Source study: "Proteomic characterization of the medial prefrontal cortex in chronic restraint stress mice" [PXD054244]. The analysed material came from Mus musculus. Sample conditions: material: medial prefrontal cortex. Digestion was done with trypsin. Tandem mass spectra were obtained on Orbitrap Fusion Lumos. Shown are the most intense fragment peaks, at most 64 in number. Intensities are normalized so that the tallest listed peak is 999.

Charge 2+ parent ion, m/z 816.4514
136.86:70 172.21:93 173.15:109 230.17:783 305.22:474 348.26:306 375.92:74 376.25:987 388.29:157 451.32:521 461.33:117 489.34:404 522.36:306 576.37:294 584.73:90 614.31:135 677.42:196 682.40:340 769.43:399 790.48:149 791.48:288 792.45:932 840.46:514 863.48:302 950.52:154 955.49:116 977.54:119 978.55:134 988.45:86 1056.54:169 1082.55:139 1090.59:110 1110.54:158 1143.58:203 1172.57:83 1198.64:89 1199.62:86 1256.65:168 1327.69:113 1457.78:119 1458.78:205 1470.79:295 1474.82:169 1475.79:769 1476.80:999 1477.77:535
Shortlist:
  [+304.2071]-ALSTDASC[+57.0215]AK[+304.2071] [0.99]
Formula: C56[13C]14H120N14[15N]4O23S; Error: +2.3 ppm; Explained intensity: 53%; Backbone bonds with an ion: 9 of 9; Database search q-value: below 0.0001; Taxon: Mus musculus; Precursor neutral mass: 1630.888 Da
Fragment matches:
136.86 70 unassigned
172.21 93 unassigned
173.15 109 unassigned
230.17 783 unassigned
305.22 474 tag ion
348.26 306 a1
375.92 74 unassigned
376.25 987 b1
388.29 157 unassigned
451.32 521 y1
461.33 117 unassigned
489.34 404 b2
522.36 306 y2
576.37 294 b3
584.73 90 unassigned
614.31 135 unassigned
677.42 196 b4
682.40 340 y3
769.43 399 y4
790.48 149 unassigned
791.48 288 unassigned
792.45 932 b5
840.46 514 y5
863.48 302 b6
950.52 154 b7
955.49 116 y6
977.54 119 unassigned
978.55 134 unassigned
988.45 86 unassigned
1056.54 169 y7
1082.55 139 unassigned
1090.59 110 unassigned
1110.54 158 b8
1143.58 203 y8
1172.57 83 unassigned
1198.64 89 unassigned
1199.62 86 unassigned
1256.65 168 y9
1327.69 113 unassigned
1457.78 119 unassigned
1458.78 205 unassigned
1470.79 295 unassigned
1474.82 169 unassigned
1475.79 769 unassigned
1476.80 999 unassigned
1477.77 535 unassigned